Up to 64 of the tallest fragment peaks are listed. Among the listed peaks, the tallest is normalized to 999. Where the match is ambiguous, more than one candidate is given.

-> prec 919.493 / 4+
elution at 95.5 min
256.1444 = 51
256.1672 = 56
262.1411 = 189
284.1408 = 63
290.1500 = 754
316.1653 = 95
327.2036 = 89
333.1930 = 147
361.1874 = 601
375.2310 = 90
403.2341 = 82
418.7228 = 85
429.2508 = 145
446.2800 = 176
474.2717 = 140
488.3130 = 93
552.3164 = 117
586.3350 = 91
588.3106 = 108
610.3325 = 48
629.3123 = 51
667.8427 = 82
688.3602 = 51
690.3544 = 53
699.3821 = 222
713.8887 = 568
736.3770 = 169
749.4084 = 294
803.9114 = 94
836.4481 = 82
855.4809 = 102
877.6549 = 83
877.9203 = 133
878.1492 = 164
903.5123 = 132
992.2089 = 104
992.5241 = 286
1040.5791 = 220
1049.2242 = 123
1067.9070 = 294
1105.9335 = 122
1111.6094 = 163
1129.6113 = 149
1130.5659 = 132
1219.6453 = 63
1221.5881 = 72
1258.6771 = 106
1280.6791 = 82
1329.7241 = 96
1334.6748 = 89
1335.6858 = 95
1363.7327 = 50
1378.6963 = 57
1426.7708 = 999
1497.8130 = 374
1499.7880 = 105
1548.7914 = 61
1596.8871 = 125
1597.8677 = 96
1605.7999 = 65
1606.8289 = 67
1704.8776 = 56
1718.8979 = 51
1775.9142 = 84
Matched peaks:
y2 +DK	262.1411
y3 +I	375.2310
y4 +L	488.3130
y8	903.5123
y9 +H	1040.5791
y10 +A	1111.6094
y11 +F	1258.6771
y12 +A	1329.7241
y13 +P	1426.7708
y13++	713.8887
y14 +A	1497.8130
y14++	749.4084
y15 +V	1596.8871
y16++ +L	855.4809
y32+++	1067.9070
b3 +AAF	290.1500
b4 +A	361.1874
b5 +L	474.2717
b7 +GG	588.3106
b17-NH3	1548.7914
a4	333.1930
a5	446.2800
internal-PAF	316.1653
internal-AFAL	403.2341
Potential peptides: {"AAFALGGLGSGFASTKEELSALVAPAFAHTSQVLIDK": 0.90}
Modifications: none
Elemental formula: C167H264N42O51
Explained intensity: 61%
Bond coverage: 16 of 36
Protein: Multifunctional protein CAD (Cad, B2RQC6)
Taxon: Mus musculus
Measured neutral mass: 3673.943 Da
Residues the ladder does not order: A1-F3, L8-A21, T30-V33, D36-K37

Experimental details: The sample comes from Mus musculus. Sample conditions: material: nuclear extract; extract: GFP-trap immunoprecipitate. Digestion: trypsin. Acquired on Q Exactive HF-X with HCD.